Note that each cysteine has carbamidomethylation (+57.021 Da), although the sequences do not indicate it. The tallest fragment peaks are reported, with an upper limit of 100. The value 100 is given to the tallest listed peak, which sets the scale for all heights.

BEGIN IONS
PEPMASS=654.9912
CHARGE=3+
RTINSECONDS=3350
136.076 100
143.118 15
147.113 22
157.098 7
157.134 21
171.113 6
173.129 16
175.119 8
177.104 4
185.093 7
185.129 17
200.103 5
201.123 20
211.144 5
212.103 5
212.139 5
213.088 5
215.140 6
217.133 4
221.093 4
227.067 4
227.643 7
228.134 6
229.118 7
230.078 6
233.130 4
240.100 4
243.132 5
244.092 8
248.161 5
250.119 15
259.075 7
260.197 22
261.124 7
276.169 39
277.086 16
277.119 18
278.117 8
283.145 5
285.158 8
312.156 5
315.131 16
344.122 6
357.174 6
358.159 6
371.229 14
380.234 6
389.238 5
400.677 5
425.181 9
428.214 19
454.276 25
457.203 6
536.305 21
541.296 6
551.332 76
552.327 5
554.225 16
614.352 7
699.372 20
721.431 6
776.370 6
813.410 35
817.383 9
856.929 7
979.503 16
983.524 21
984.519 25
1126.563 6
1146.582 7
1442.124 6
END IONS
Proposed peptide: IAQDLEM[Oxidation]YGINYFEIK
ID confidence: near certain, 99%
Theoretical neutral mass: 1961.9445 Da | Precursor error: +3.7 ppm | Explained intensity: 47% | Cleavages seen: 11 of 15 | Protein: Ezrin (Ezr, P26040) | Organism: Mus musculus | Residues whose order the peaks leave open: I1-A2, Q3-D4, E6-M7, G9-I10
Annotation:
ion	m/z
immonium Y	136.076
y1	147.113
a2	157.134
b2	185.129
y2	260.197
GIN internal	285.158
AQD internal	315.131
QDL internal	357.174
DLE internal	358.159
y3-H2O	371.229
y3	389.238
NYF internal	425.181
b4	428.214
y4	536.305
b5	541.296
NYFE internal	554.225
y5	699.372
y6	813.410
b7	817.383
y8	983.524
y8 13C	984.519
y9	1146.582

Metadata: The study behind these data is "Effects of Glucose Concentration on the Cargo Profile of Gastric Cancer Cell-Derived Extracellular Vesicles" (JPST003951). The sample comes from Mus musculus. Sample details: strain: GAN-KP gastric cancer cells; material: extracellular vesicles from conditioned medium. Enzyme: trypsin. For these measurements the instrument was Q Exactive.